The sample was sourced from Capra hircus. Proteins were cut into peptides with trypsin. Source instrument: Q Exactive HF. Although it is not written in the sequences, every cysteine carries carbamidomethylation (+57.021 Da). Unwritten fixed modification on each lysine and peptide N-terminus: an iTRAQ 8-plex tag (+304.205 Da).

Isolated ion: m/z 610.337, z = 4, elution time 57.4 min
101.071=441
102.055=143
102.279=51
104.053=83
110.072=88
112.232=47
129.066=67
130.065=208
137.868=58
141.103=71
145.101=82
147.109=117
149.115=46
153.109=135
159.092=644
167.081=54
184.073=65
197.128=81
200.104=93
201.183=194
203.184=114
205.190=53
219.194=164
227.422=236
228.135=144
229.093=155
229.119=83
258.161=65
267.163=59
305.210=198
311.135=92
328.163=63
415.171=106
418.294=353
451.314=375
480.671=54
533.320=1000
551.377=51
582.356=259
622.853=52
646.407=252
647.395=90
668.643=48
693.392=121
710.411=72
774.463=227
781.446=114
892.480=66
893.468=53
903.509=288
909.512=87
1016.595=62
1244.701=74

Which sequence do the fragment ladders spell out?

The precursor ion at m/z 610.337 carries charge 4+, so its neutral mass is 2437.319 Da.

y ions in order from the C-terminus, measured from water plus a proton (19.018):
y1 451.314: +432.296 = K(+304.21)
y2 582.356: +131.042 = M
y3 710.411: +128.055 = Q
y4 781.446: +71.035 = A
y5 909.512: +128.066 = Q
Difference between MH+ and the last y ion: 1528.81 = a gap, left open

b series (read from the N-terminus; start 1.007, a proton):
b1 418.294: +417.287 = L/I with the terminal +304.21
b2 533.320: +115.026 = D
b3 646.407: +113.087 = L/I
b4 774.463: +128.056 = Q
b5 903.509: +129.046 = E
b6 1016.595: +113.086 = L/I
b8 1244.701: +228.106 = a gap consistent with D + L/I, or E + V, or M + P

Between the cleavages of b 1244.701 and y 909.512, by the precursor mass: 285.12 = a gap, left open

So far the sequence reads LDLQEL<228.106><285.12>QAQMK, with masses in place of the unread parts. Mass does not tell L from I, so L stands for either.

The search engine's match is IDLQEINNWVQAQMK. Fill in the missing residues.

228.106: NN, 228.086 by calculation
285.12: WV, 285.148 by calculation
Total: 2437.325 Da calculated, 2437.319 Da from the precursor.

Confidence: high
Fragment assignments: y1 = 451.314, y2 = 582.356, y3 = 710.411, y4 = 781.446, y5 = 909.512, b1 = 418.294, b2 = 533.320, b3 = 646.407, b4 = 774.463, b5 = 903.509, b6 = 1016.595, b8 = 1244.701, y3-NH3 = 693.392, y5-NH3 = 892.480, int(IN) = 228.135, int(NN) = 229.093, int(DL) = 229.119, int(QAQ) = 328.163, int(NNW) = 415.171, immonium Q = 101.071, immonium E = 102.055, immonium M = 104.053, immonium W = 159.092, cleaved tag = 305.210